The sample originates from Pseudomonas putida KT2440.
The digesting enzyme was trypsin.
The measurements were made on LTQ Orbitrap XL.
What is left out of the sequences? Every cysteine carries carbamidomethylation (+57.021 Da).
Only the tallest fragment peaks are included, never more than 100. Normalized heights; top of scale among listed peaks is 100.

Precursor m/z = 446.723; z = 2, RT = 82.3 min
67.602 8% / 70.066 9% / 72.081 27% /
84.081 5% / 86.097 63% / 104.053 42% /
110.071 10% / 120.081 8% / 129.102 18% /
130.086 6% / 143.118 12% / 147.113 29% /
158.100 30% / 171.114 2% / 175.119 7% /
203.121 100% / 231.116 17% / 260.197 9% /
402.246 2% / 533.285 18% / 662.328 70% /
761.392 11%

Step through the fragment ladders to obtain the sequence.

Since the precursor at m/z 446.723 has charge 2+, its neutral mass is 891.431 Da.

Take water plus a proton (19.018) as the start and read the y series from the C-terminus:
y1 175.119: +156.101 = R
y3 402.246: +227.127 = possibly A + R, or L/I + N, or Q + V
y4 533.285: +131.039 = M
y5 662.328: +129.043 = E
y6 761.392: +99.064 = V
Delta mass, final y ion to intact peptide (MH+): 131.05 = M

These steps get as far as MVEM[227.127]R, leaving the gaps open.

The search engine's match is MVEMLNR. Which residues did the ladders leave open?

227.127 Da is LN, whose residues add up to 227.127.
Whole peptide: calculated 891.431 Da, measured 891.431.

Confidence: 0.99
Explained peaks: 175.119 is y1, 402.246 is y3, 533.285 is y4, 662.328 is y5, 761.392 is y6, 231.116 is b2, 203.121 is a2, 72.081 is Imm-V, 86.097 is Imm-L/I, 104.053 is Imm-M